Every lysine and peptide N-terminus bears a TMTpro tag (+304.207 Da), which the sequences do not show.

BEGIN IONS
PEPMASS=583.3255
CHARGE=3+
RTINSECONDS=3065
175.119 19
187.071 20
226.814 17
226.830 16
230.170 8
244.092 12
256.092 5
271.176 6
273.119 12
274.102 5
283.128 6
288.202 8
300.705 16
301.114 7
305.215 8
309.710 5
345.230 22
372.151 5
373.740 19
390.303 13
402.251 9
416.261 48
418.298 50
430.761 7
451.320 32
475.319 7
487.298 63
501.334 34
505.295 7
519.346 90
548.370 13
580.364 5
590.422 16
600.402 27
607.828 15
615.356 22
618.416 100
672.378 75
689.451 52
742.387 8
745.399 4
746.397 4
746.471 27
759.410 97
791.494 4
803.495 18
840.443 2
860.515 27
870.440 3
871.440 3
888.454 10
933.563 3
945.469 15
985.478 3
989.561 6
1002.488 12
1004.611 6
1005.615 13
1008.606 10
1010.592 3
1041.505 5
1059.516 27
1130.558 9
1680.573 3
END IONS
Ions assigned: y1 +R (175.12), y2 +I (288.20), y4 +GA (416.26), y5 +A (487.30), y6 +Q (615.36), y7 +G (672.38), y8 +S (759.41), y9 +E (888.45), y10 +G (945.47), y11 +G (1002.49), y12 +G (1059.52), y13 +A (1130.56), b1 +I (418.30), b2 +T (519.35), b3 +V (618.42), b4 +A (689.45), b5 +G (746.47), b6 +G (803.50), b7 +G (860.52), b8 +E (989.56), y2-NH3 (271.18), y8-NH3 (742.39), y9-H2O (870.44), y12-H2O (1041.51), b2-H2O (501.33), b3-H2O (600.40), a1 (390.30), a3 (590.42), int GE (187.07), int GGE (244.09), int GES-H2O (256.09), int SGQ (273.12), int GES (274.10), int GGGE (301.11), cleaved tag (305.22), y9-H2O+i (871.44)
Hits: {"ITVAGGGESGQAGAIR": 0.99}
Modifications: only the fixed ones; Monoisotopic mass: 1746.9549 Da; Share of listed intensity explained: 78%; From protein: Small ribosomal subunit protein uS9 (rpsI, Q6MQH4); Observed mass: 1746.955 Da

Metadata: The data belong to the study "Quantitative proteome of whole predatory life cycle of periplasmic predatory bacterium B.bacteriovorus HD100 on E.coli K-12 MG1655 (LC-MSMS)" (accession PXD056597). The analysed material came from Bdellovibrio bacteriovorus HD100. Recorded for this sample: strain: HD100 and K-12 MG1655; material: cell pellet; genotype: wild type; medium: Ca/HEPES buffer. Peptides were produced with trypsin as the protease. Mass spectrometer: Orbitrap Fusion Lumos.